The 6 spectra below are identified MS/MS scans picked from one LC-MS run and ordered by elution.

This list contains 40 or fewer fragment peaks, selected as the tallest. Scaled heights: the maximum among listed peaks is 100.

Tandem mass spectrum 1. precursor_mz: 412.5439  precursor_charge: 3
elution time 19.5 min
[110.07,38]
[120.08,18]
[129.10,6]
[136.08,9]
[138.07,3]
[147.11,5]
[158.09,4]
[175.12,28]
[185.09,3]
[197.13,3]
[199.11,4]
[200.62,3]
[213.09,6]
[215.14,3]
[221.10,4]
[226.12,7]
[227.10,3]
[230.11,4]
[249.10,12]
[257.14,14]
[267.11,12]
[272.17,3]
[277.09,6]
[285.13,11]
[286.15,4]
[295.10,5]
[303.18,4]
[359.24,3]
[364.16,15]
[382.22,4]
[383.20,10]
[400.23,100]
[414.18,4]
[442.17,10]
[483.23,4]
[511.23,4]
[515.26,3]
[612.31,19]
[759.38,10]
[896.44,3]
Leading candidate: LPEHFPDPQR, 0.99
Peak annotations:
[110.07,38] "immonium H"
[120.08,18] "immonium F"
[129.10,6] "?"
[136.08,9] "?"
[138.07,3] "?"
[147.11,5] "?"
[158.09,4] "y1-NH3"
[175.12,28] "y1"
[185.09,3] "internal PD-CO"
[197.13,3] "?"
[199.11,4] "internal PE-CO"
[200.62,3] "y3²⁺"
[213.09,6] "internal PD"
[215.14,3] "?"
[221.10,4] "?"
[226.12,7] "internal PQ"
[227.10,3] "internal PE"
[230.11,4] "?"
[249.10,12] "internal EH-H2O"
[257.14,14] "internal HF-CO"
[267.11,12] "internal EH"
[272.17,3] "?"
[277.09,6] "?"
[285.13,11] "internal HF"
[286.15,4] "y2-NH3"
[295.10,5] "?"
[303.18,4] "y2"
[359.24,3] "?"
[364.16,15] "internal PEH"
[382.22,4] "y3-H2O"
[383.20,10] "y3-NH3"
[400.23,100] "y3"
[414.18,4] "internal EHF"
[442.17,10] "?"
[483.23,4] "?"
[511.23,4] "internal PEHF"
[515.26,3] "y4"
[612.31,19] "y5"
[759.38,10] "y6"
[896.44,3] "y7"

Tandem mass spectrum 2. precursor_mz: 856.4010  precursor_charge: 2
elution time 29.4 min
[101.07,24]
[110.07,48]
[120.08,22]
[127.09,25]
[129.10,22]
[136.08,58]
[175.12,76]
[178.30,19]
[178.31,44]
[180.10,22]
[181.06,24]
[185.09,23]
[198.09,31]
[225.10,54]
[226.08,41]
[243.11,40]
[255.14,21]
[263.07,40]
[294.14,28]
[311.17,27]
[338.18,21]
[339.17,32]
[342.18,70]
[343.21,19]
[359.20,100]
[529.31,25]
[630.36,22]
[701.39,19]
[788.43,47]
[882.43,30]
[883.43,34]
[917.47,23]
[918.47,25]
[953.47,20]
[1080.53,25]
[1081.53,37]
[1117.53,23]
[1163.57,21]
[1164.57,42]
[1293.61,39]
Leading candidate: QNLEM[Oxidation]YESATGIPSR, 0.99
Peak annotations:
[101.07,24] "a1"
[110.07,48] "?"
[120.08,22] "?"
[127.09,25] "?"
[129.10,22] "?"
[136.08,58] "immonium Y"
[175.12,76] "y1"
[178.30,19] "?"
[178.31,44] "?"
[180.10,22] "?"
[181.06,24] "?"
[185.09,23] "internal PS"
[198.09,31] "?"
[225.10,54] "b2-H2O"
[226.08,41] "b2-NH3"
[243.11,40] "b2"
[255.14,21] "?"
[263.07,40] "?"
[294.14,28] "?"
[311.17,27] "?"
[338.18,21] "b3-H2O"
[339.17,32] "b3-NH3"
[342.18,70] "y3-NH3"
[343.21,19] "?"
[359.20,100] "y3"
[529.31,25] "y5"
[630.36,22] "y6"
[701.39,19] "y7"
[788.43,47] "y8"
[882.43,30] "?"
[883.43,34] "?"
[917.47,23] "y9"
[918.47,25] "y9 isotope"
[953.47,20] "?"
[1080.53,25] "y10"
[1081.53,37] "?"
[1117.53,23] "?"
[1163.57,21] "y11-CH4SO"
[1164.57,42] "?"
[1293.61,39] "?"

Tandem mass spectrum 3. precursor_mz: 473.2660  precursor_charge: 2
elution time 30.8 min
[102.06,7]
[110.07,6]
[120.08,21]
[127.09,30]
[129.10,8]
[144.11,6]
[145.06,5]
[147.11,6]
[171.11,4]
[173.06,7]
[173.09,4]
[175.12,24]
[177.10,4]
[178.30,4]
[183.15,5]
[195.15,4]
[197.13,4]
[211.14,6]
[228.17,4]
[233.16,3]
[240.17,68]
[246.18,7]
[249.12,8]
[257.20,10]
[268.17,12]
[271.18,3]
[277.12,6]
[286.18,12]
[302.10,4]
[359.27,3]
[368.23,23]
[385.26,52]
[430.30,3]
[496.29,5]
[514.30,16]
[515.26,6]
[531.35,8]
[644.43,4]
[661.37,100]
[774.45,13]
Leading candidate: DGEITALVK, 0.90
Peak annotations:
[102.06,7] "immonium E"
[110.07,6] "?"
[120.08,21] "?"
[127.09,30] "?"
[129.10,8] "y1-H2O"
[144.11,6] "?"
[145.06,5] "a2"
[147.11,6] "y1"
[171.11,4] "?"
[173.06,7] "b2"
[173.09,4] "?"
[175.12,24] "?"
[177.10,4] "?"
[178.30,4] "?"
[183.15,5] "?"
[195.15,4] "?"
[197.13,4] "?"
[211.14,6] "?"
[228.17,4] "y2-H2O"
[233.16,3] "?"
[240.17,68] "?"
[246.18,7] "y2"
[249.12,8] "?"
[257.20,10] "?"
[268.17,12] "?"
[271.18,3] "?"
[277.12,6] "?"
[286.18,12] "?"
[302.10,4] "b3"
[359.27,3] "y3"
[368.23,23] "?"
[385.26,52] "?"
[430.30,3] "y4"
[496.29,5] "?"
[514.30,16] "?"
[515.26,6] "?"
[531.35,8] "y5"
[644.43,4] "y6"
[661.37,100] "?"
[774.45,13] "?"

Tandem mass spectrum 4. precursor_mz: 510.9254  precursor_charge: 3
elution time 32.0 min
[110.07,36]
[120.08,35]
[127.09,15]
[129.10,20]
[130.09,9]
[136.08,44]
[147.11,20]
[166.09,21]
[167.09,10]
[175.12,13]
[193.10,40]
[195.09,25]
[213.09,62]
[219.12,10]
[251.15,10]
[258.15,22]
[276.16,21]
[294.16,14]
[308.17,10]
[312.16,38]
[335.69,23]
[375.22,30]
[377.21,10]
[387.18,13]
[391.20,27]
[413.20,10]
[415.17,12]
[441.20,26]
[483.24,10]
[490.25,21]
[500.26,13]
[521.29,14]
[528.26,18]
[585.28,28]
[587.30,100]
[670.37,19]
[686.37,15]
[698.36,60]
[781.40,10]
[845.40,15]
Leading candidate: GYGHIGIM[Oxidation]VPDVEK, 0.99
Peak annotations:
[110.07,36] "immonium H"
[120.08,35] "?"
[127.09,15] "?"
[129.10,20] "y1-H2O"
[130.09,9] "y1-NH3"
[136.08,44] "immonium Y"
[147.11,20] "y1"
[166.09,21] "?"
[167.09,10] "internal GH-CO"
[175.12,13] "?"
[193.10,40] "a2"
[195.09,25] "internal GH"
[213.09,62] "internal PD"
[219.12,10] "?"
[251.15,10] "internal HI"
[258.15,22] "y2-H2O"
[276.16,21] "y2"
[294.16,14] "y5²⁺"
[308.17,10] "internal GHI"
[312.16,38] "internal VPD"
[335.69,23] "?"
[375.22,30] "y3"
[377.21,10] "?"
[387.18,13] "a4"
[391.20,27] "?"
[413.20,10] "?"
[415.17,12] "b4"
[441.20,26] "internal PDVE"
[483.24,10] "?"
[490.25,21] "y4"
[500.26,13] "a5"
[521.29,14] "?"
[528.26,18] "b5"
[585.28,28] "b6"
[587.30,100] "y5"
[670.37,19] "a7"
[686.37,15] "y6"
[698.36,60] "b7"
[781.40,10] "b8-CH4SO"
[845.40,15] "b8"

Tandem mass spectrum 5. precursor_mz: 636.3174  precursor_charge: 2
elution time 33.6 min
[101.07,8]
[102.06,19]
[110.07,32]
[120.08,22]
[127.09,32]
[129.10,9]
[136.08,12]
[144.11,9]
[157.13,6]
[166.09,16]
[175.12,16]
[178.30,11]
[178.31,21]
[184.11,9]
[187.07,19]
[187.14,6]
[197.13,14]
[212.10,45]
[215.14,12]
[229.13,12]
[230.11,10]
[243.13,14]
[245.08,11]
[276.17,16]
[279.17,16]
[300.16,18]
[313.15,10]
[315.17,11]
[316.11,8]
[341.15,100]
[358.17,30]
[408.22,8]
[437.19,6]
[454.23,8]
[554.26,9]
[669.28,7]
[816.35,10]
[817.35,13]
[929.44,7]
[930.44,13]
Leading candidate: ITQLFDEYSR, 0.99
Peak annotations:
[101.07,8] "immonium Q"
[102.06,19] "immonium E"
[110.07,32] "?"
[120.08,22] "immonium F"
[127.09,32] "?"
[129.10,9] "?"
[136.08,12] "immonium Y"
[144.11,9] "?"
[157.13,6] "?"
[166.09,16] "?"
[175.12,16] "y1"
[178.30,11] "?"
[178.31,21] "?"
[184.11,9] "?"
[187.07,19] "?"
[187.14,6] "a2"
[197.13,14] "b2-H2O"
[212.10,45] "?"
[215.14,12] "b2"
[229.13,12] "?"
[230.11,10] "?"
[243.13,14] "?"
[245.08,11] "?"
[276.17,16] "?"
[279.17,16] "?"
[300.16,18] "?"
[313.15,10] "?"
[315.17,11] "?"
[316.11,8] "?"
[341.15,100] "?"
[358.17,30] "?"
[408.22,8] "?"
[437.19,6] "?"
[454.23,8] "?"
[554.26,9] "y4"
[669.28,7] "y5"
[816.35,10] "y6"
[817.35,13] "?"
[929.44,7] "y7"
[930.44,13] "?"

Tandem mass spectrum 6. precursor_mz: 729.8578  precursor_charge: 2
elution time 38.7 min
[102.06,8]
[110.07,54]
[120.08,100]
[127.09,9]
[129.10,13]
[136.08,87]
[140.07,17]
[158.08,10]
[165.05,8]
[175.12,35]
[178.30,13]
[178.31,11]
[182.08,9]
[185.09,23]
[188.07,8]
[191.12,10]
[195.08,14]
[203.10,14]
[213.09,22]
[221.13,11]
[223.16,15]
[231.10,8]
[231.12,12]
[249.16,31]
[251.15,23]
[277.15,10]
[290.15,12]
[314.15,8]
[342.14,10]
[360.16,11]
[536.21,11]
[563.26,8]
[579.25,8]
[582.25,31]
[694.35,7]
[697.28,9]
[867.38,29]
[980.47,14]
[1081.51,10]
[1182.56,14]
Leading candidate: IYTTLGIDYEDR, 0.99
Peak annotations:
[102.06,8] "immonium E"
[110.07,54] "?"
[120.08,100] "?"
[127.09,9] "?"
[129.10,13] "?"
[136.08,87] "immonium Y"
[140.07,17] "?"
[158.08,10] "?"
[165.05,8] "?"
[175.12,35] "y1"
[178.30,13] "?"
[178.31,11] "?"
[182.08,9] "?"
[185.09,23] "?"
[188.07,8] "?"
[191.12,10] "?"
[195.08,14] "?"
[203.10,14] "?"
[213.09,22] "?"
[221.13,11] "?"
[223.16,15] "?"
[231.10,8] "?"
[231.12,12] "?"
[249.16,31] "a2"
[251.15,23] "?"
[277.15,10] "b2"
[290.15,12] "y2"
[314.15,8] "?"
[342.14,10] "?"
[360.16,11] "?"
[536.21,11] "?"
[563.26,8] "?"
[579.25,8] "?"
[582.25,31] "y4"
[694.35,7] "?"
[697.28,9] "y5"
[867.38,29] "y7"
[980.47,14] "y8"
[1081.51,10] "y9"
[1182.56,14] "y10"

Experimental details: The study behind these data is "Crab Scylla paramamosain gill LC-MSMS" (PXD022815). The specimen is from Scylla paramamosain. The digestion used trypsin. The fragmentation method was HCD, and the measurements were made on Orbitrap Fusion Lumos.